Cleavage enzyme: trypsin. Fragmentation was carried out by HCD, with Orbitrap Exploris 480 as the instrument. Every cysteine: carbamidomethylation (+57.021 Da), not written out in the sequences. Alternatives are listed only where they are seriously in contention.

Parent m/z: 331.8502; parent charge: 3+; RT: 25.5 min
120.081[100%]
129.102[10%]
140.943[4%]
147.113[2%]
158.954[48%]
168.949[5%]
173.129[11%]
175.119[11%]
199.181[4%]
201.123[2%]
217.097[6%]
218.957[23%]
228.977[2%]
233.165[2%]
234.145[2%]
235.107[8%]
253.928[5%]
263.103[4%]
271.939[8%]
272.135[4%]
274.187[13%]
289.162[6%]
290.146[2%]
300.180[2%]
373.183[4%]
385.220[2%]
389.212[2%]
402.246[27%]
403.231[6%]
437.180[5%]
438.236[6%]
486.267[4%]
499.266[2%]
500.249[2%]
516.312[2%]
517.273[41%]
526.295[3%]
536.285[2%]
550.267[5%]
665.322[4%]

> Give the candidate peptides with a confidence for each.
SIKEFDVR (firm)

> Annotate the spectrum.
mz,ion
120.081,Imm-F
173.129,a2
175.119,y1
201.123,b2
274.187,y2
389.212,y3
536.285,y4
665.322,y5

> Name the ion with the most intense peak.
The signal at m/z 120.081 corresponds to Imm-F, namely the immonium ion of phenylalanine.